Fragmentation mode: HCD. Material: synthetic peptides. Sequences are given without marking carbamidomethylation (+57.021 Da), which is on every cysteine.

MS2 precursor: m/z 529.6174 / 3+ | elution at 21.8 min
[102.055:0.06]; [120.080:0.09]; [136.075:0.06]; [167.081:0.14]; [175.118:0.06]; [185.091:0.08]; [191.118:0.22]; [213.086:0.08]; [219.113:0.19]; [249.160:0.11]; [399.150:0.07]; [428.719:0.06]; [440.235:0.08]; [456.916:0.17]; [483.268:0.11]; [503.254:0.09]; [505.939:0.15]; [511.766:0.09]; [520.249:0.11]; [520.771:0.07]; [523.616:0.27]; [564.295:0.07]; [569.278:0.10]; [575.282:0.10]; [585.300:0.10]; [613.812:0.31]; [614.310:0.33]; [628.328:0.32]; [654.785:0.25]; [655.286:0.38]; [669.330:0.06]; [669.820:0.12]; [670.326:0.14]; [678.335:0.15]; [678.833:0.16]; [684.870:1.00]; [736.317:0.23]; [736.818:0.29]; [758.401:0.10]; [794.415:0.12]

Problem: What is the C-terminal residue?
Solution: Arginine (R)

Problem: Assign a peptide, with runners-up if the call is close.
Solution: AFIQRTSLTEHQR (prob. 0.99)

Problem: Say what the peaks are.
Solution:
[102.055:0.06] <imm E>; [120.080:0.09] <imm F>; [136.075:0.06] <unassigned>; [167.081:0.14] <unassigned>; [175.118:0.06] <y1>; [185.091:0.08] <unassigned>; [191.118:0.22] <a2>; [213.086:0.08] <unassigned>; [219.113:0.19] <b2>; [249.160:0.11] <unassigned>; [399.150:0.07] <unassigned>; [428.719:0.06] <unassigned>; [440.235:0.08] <y3>; [456.916:0.17] <y11(3+)>; [483.268:0.11] <unassigned>; [503.254:0.09] <unassigned>; [505.939:0.15] <y12(3+)>; [511.766:0.09] <unassigned>; [520.249:0.11] <unassigned>; [520.771:0.07] <unassigned>; [523.616:0.27] <precursor-18(3+)>; [564.295:0.07] <y9(2+)>; [569.278:0.10] <y4>; [575.282:0.10] <unassigned>; [585.300:0.10] <unassigned>; [613.812:0.31] <unassigned>; [614.310:0.33] <unassigned>; [628.328:0.32] <y10(2+)>; [654.785:0.25] <unassigned>; [655.286:0.38] <unassigned>; [669.330:0.06] <unassigned>; [669.820:0.12] <unassigned>; [670.326:0.14] <y5>; [678.335:0.15] <unassigned>; [678.833:0.16] <unassigned>; [684.870:1.00] <y11(2+)>; [736.317:0.23] <unassigned>; [736.818:0.29] <unassigned>; [758.401:0.10] <y12(2+)>; [794.415:0.12] <unassigned>